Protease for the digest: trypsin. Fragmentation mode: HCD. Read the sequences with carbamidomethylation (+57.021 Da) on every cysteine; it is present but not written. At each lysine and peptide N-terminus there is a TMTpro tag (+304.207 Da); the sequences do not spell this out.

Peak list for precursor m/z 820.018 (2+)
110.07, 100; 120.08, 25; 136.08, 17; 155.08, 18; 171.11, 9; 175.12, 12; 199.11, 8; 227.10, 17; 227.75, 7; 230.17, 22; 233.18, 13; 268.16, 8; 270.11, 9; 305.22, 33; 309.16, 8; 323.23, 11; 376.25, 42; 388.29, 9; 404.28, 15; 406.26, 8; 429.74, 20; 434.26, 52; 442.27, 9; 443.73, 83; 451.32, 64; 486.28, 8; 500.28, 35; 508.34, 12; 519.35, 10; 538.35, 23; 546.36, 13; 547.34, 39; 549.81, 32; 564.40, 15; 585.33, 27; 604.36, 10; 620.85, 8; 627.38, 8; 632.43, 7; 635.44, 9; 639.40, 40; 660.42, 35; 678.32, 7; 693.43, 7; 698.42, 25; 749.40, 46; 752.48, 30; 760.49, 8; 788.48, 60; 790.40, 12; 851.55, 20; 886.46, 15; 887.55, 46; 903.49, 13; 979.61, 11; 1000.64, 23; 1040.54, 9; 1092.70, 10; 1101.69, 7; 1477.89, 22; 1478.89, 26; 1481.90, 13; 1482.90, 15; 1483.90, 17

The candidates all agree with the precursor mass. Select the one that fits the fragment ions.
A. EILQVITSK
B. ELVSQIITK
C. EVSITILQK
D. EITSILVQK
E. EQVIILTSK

Pick A, EILQVITSK.

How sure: 99%
Peak labels: 305.22 -> whole tag; 406.26 -> a1; 434.26 -> b1; 451.32 -> y1; 519.35 -> a2; 538.35 -> y2; 547.34 -> b2; 632.43 -> a3; 639.40 -> y3; 660.42 -> b3; 752.48 -> y4; 760.49 -> a4; 788.48 -> b4; 851.55 -> y5; 887.55 -> b5; 979.61 -> y6; 1000.64 -> b6; 1092.70 -> y7; 1101.69 -> b7